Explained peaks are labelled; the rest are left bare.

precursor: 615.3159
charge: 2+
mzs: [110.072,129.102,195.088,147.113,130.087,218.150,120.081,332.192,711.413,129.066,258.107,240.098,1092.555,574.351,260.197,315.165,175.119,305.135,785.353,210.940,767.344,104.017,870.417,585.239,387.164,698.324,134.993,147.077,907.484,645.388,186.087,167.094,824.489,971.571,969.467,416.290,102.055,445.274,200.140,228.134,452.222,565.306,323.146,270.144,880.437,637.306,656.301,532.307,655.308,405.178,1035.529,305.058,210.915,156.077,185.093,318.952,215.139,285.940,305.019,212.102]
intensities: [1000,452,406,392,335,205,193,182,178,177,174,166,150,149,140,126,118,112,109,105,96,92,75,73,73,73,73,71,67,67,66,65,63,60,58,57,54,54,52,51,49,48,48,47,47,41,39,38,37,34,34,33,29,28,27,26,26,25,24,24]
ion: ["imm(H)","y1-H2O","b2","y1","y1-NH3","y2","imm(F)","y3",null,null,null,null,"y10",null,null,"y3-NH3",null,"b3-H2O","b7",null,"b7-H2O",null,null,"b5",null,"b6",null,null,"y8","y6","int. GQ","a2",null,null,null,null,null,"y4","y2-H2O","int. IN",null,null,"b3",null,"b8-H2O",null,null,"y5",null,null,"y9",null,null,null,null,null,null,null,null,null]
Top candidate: HGQFDLSINAK [99%]
Elemental formula: C54H84N16O17
Precursor error: -2.3 ppm
Bonds covered: 9 of 10
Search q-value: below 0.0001
From protein: Imidazoleglycerol-phosphate dehydratase (hisB, O34683)
Protein positions: 46-56
Observed mass: 1228.617 Da

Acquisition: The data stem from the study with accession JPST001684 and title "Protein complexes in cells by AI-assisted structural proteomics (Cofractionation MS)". The origin of the sample is Bacillus subtilis subsp. subtilis str. 168. Experimental condition: strain: 168. The digest was prepared with trypsin. Spectra from Q Exactive.